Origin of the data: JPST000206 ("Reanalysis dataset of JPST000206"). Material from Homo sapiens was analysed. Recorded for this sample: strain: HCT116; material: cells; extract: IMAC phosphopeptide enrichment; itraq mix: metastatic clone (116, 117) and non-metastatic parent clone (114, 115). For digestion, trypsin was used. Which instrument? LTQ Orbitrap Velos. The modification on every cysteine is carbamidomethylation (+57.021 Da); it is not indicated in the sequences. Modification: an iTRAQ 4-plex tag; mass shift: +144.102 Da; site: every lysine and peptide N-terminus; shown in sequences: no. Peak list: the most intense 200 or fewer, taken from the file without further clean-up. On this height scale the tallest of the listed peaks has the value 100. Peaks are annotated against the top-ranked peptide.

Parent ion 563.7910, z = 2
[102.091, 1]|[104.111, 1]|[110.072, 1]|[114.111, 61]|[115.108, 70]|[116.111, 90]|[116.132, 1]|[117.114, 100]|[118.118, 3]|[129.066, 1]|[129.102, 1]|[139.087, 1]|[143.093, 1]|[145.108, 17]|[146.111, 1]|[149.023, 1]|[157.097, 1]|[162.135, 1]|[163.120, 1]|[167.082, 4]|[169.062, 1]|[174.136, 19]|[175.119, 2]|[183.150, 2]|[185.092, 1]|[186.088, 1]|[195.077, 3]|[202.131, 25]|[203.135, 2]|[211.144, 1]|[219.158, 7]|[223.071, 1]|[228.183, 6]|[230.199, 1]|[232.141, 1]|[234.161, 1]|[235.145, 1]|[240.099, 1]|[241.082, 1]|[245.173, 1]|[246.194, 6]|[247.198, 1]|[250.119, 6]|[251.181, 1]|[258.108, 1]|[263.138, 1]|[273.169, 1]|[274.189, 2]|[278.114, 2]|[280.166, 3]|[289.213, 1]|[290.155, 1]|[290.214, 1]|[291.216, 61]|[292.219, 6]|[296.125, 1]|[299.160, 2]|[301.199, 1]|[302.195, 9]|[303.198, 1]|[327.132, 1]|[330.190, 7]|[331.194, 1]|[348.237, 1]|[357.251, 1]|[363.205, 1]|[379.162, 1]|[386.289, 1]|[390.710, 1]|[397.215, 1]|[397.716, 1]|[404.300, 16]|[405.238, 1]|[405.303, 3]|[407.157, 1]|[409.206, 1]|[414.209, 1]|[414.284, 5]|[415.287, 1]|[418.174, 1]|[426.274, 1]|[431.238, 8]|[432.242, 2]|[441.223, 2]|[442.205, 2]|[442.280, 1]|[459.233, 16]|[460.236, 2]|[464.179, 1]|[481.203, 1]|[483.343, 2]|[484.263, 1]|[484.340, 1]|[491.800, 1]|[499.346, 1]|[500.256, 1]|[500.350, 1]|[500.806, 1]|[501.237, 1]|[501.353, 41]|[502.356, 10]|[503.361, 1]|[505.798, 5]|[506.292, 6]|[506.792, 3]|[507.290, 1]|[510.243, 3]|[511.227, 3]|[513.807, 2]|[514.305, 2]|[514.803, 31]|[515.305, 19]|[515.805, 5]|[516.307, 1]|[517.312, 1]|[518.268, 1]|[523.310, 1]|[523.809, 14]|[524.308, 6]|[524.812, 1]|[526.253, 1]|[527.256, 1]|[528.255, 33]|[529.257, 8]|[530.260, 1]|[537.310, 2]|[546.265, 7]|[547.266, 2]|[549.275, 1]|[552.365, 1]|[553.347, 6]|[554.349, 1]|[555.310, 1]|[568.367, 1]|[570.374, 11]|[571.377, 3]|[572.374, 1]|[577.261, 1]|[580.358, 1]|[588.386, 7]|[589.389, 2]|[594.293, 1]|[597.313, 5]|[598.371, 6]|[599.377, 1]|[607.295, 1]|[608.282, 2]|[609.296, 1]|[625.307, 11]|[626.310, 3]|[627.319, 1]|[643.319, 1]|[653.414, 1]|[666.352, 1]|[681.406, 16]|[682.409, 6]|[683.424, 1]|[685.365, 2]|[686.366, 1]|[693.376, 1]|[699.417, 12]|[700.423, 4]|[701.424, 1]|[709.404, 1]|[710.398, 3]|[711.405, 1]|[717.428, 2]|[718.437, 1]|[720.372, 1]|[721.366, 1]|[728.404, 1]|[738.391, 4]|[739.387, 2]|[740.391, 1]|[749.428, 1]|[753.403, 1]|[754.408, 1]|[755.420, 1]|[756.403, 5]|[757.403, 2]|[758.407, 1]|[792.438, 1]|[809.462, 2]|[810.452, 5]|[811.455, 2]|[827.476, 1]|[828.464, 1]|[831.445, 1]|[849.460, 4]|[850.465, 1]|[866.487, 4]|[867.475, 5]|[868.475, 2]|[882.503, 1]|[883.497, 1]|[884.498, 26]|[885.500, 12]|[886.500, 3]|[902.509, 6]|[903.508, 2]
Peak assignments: reporter = 114.111, reporter = 115.108, reporter = 116.111, reporter = 117.114, reporter M+1 = 118.118, cleaved tag = 145.108, cleaved tag M+1 = 146.111, a1 = 174.136, internal PL-28 = 183.150, b1 = 202.131, b1 M+1 = 203.135, internal PL = 211.144, internal QE-18 = 240.099, internal QE = 258.108, y1-17 = 274.189, y1 = 291.216, y1 M+1 = 292.219, a2 = 302.195, a2 M+1 = 303.198, b2 = 330.190, b2 M+1 = 331.194, y2-18 = 386.289, y2 = 404.300, y2 M+1 = 405.303, a3 = 431.238, a3 M+1 = 432.242, b3-18 = 441.223, b3-17 = 442.205, b3 = 459.233, b3 M+1 = 460.236, y3-18 = 483.343, y3 = 501.353, y3 M+1 = 502.356, y3 M+2 = 503.361, prec-98^2 = 514.803, prec-98^2 M+1 = 515.305, prec-98^2 M+2 = 515.805, prec-98^2 M+3 = 516.307, b4-98 = 528.255, b4-98 M+1 = 529.257, b4-98 M+2 = 530.260, y4-98 = 570.374, y4-98 M+1 = 571.377, b5-98 = 625.307, b5-98 M+1 = 626.310, b5-98 M+2 = 627.319, y5-98 = 699.417, y5-98 M+1 = 700.423, y5-98 M+2 = 701.424, b6-98 = 738.391, y6-98 = 827.476
Suggested sequence: GQES[Phospho]PLK
Reliability: 0.99
PTMs: phosphorylation on S4
Formula: C40[13C]6H80N11[15N]2O17P
Error: -0.0 ppm
Bond coverage: 6 of 6
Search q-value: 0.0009
Protein match: Phosphatidylinositide phosphatase SAC2 (INPP5F, Q9Y2H2)
Measured neutral mass: 1125.567 Da
Residues whose order the peaks leave open: none